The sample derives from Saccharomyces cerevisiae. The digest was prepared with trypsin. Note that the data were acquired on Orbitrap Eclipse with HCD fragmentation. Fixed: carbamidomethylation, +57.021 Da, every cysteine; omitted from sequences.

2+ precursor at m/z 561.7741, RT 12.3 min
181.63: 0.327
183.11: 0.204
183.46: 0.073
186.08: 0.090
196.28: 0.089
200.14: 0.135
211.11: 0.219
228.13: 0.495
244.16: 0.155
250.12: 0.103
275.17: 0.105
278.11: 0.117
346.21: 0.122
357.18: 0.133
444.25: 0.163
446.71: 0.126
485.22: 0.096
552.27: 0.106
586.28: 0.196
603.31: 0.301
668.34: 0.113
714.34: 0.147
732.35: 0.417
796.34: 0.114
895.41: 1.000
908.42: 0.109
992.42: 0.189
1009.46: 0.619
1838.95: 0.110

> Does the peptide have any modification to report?
Modifications to report: none.

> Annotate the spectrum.
275.17 -> y2+, 346.21 -> y3+, 603.31 -> y5+, 732.35 -> y6+, 895.41 -> y7+, 1009.46 -> y8+, 228.13 -> b2+, 586.28 -> y5-NH3+, 714.34 -> y6-H2O+, 992.42 -> y8-NH3+, 211.11 -> b2-NH3+, 200.14 -> a2+, 250.12 -> NY-CO internal, 278.11 -> NY internal

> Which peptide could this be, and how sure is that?
INYEQEAQK
Probability: 99%

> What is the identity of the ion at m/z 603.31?
That peak, m/z 603.31, is y5+: the last 5 residues (QEAQK), charge 1+.

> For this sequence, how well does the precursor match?
The m/z should be 561.7749 in theory, so the error is -1.5 ppm.